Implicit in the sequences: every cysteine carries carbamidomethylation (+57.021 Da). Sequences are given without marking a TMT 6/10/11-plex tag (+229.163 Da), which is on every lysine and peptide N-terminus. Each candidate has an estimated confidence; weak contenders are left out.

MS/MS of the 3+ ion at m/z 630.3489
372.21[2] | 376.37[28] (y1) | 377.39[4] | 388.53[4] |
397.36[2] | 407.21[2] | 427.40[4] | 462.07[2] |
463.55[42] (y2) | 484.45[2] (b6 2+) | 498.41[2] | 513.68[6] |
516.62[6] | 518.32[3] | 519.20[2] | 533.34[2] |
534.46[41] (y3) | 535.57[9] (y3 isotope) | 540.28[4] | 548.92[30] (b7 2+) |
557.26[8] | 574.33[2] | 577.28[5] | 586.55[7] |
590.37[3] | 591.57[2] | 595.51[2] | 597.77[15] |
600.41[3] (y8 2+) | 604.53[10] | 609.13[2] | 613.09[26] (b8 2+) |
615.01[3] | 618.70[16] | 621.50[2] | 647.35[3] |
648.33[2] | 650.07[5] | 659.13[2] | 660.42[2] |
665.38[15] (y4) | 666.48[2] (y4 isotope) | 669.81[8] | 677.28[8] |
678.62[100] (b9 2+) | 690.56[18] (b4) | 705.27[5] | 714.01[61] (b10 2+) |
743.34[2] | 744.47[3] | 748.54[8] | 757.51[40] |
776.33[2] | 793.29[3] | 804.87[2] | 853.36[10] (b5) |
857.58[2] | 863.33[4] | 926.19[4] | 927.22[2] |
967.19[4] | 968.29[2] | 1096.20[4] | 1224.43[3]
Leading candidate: FTVIYNEQMASK
Match probability: 0.99
Also possible: none
PTMs: only the fixed ones; Molecular formula: C80[13C]8H139N17[15N]2O24S; Theoretical neutral mass: 1888.0170 Da; Error: +4.2 ppm; Explained intensity: 62%; Bond coverage: 8 of 11; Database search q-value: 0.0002; Protein match: Thiol S-methyltransferase TMT1A (TMT1A, Q9H8H3); Protein positions: 43-54; Species: Homo sapiens; Precursor neutral mass: 1888.025 Da; Order not fixed by the main ion series: F1-I4

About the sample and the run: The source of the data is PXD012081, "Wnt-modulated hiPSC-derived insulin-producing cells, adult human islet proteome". The material is from Homo sapiens. Sample conditions: run type: fraction series; material: hiPSC-derived pancreatic endocrine cells and adult pancreatic islets (mixed in TMT pool); extract: basic pH reversed-phase peptide fraction. Protein digestion was performed with trypsin. The peptide ions were fragmented by CID; the mass spectrometer was Orbitrap Fusion. Fragments were measured at unit resolution, so match them within 0.5 m/z.